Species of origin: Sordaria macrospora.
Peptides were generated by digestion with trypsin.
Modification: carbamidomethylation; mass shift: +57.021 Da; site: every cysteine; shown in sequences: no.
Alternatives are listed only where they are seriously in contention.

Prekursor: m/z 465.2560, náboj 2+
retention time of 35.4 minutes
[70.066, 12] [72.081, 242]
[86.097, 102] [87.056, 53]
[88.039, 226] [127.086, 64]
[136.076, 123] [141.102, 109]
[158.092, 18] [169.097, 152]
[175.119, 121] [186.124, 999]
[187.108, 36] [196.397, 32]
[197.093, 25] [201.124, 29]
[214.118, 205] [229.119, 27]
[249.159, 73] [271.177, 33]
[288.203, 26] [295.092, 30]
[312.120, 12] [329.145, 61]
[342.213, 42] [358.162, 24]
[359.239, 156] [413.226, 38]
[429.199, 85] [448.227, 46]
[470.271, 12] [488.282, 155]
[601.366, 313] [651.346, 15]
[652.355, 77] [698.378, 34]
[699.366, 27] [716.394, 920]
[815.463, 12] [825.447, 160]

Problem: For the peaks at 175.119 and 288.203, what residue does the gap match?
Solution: The interval measures 113.084 and matches leucine or isoleucine (L/I), residue mass 113.084.

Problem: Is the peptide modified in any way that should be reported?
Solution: Modifications to report: none.

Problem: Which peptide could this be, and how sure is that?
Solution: NVDLEAIR
Assignment confidence: confident, 99%

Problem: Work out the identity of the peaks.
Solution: 72.081 is imm. V | 86.097 is imm. L/I | 87.056 is a1 | 88.039 is imm. D | 158.092 is y1-NH3 | 175.119 is y1 | 186.124 is a2 | 197.093 is b2-NH3 | 201.124 is int DL-CO | 214.118 is b2 | 229.119 is int DL | 271.177 is y2-NH3 | 288.203 is y2 | 312.120 is b3-NH3 | 329.145 is b3 | 342.213 is y3-NH3 | 358.162 is int DLE | 359.239 is y3 | 429.199 is int DLEA | 470.271 is y4-H2O | 488.282 is y4 | 601.366 is y5 | 698.378 is y6-H2O | 699.366 is y6-NH3 | 716.394 is y6 | 815.463 is y7

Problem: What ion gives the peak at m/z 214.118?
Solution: The peak at m/z 214.118 comes from b2, that is, the first 2 residues (NV), charge 1+.